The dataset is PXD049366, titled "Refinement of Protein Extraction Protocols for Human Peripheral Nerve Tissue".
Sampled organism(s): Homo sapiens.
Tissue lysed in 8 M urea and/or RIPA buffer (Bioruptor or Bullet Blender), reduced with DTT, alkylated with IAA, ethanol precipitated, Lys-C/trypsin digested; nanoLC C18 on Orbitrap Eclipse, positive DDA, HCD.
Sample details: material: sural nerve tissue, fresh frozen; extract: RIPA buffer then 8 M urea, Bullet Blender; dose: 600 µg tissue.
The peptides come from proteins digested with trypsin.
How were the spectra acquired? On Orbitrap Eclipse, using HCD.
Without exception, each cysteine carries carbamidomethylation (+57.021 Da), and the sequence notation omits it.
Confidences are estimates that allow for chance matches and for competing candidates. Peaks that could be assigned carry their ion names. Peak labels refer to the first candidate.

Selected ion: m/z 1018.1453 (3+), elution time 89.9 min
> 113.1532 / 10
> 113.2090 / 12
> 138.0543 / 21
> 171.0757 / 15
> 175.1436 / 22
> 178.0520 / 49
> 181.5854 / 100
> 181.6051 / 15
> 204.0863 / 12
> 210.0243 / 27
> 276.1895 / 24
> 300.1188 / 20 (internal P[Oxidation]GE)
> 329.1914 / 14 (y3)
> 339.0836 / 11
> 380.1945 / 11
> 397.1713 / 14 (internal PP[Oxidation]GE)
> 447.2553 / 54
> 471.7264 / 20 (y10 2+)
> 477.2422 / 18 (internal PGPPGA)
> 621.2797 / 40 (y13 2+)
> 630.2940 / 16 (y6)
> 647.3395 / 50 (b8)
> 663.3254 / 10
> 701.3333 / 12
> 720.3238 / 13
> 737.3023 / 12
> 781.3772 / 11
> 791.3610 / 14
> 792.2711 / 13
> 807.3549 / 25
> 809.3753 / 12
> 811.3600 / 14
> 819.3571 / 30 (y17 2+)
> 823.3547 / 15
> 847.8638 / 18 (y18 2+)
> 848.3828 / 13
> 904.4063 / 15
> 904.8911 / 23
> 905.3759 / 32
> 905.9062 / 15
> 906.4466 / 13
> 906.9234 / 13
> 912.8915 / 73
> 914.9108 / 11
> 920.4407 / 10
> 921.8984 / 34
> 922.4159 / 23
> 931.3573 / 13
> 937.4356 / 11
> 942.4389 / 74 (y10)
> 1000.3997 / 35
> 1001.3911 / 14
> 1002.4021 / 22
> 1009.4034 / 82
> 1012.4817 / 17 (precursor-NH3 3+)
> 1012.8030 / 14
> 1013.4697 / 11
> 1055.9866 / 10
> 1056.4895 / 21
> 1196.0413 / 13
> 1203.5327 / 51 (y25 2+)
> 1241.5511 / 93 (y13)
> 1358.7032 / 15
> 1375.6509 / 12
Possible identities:
#1 GLPGPPGAPGPQGFQGPP[Oxidation]GEP[Oxidation]GEPGASGPM[Oxidation]GPR (prob. 0.20)
#2 GLPGPPGAP[Oxidation]GPQGFQGPPGEP[Oxidation]GEPGASGPM[Oxidation]GPR (prob. 0.10)
#3 GLPGPPGAPGPQGFQGP[Oxidation]PGEP[Oxidation]GEP[Oxidation]GASGPMGPR (prob. 0.05)
Measured neutral mass: 3051.414 Da